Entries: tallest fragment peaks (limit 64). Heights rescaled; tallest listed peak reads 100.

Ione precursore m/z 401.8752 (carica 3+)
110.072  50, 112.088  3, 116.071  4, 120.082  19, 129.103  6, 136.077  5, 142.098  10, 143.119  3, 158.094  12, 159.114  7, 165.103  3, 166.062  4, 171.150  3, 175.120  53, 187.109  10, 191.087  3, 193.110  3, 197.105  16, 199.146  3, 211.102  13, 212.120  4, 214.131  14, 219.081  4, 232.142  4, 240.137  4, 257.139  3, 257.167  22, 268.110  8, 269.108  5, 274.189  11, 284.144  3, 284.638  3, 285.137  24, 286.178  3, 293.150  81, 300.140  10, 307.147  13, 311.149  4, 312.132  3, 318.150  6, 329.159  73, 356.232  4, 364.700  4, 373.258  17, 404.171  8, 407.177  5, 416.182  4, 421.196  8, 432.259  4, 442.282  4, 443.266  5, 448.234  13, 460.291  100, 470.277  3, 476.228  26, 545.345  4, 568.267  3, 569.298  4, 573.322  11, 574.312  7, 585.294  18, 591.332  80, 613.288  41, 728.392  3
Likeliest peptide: GRDFHMSVVR (secure, 99%)
Chemical formula: C51H82N18O14S; Monoisotopic mass: 1202.5979 Da; Bonds covered: 8 of 9; Source protein: Programmed cell death protein 1 (PDCD1, Q15116); Taxon: Homo sapiens; Precursor neutral mass: 1202.604 Da
Peaks accounted for:
- y1, 175.120
- y2, 274.189
- y3, 373.258
- y4, 460.291
- y5, 591.332
- y6, 728.392
- y6 2+, 364.700
- b2, 214.131
- b3, 329.159
- b4, 476.228
- b5, 613.288
- b5 2+, 307.147
- b7 2+, 416.182
- y1-NH3, 158.094
- y3-NH3, 356.232
- y4-H2O, 442.282
- y4-NH3, 443.266
- y5-H2O, 573.322
- b2-NH3, 197.105
- b3-H2O, 311.149
- b3-NH3, 312.132
- b7-H2O 2+, 407.177
- a4, 448.234
- a5, 585.294
- internal SV-CO, 159.114
- internal VV-CO, 171.150
- internal SV, 187.109
- internal MS-CO, 191.087
- internal VV, 199.146
- internal MS, 219.081
- internal FH-CO, 257.139
- internal HM, 269.108
- internal FH, 285.137
- internal SVV, 286.178
- internal MSV-H2O, 300.140
- internal MSV, 318.150
- imm H, 110.072
- imm R-NH3, 112.088
- imm F, 120.082

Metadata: The material is from Homo sapiens. The data were collected using HCD fragmentation.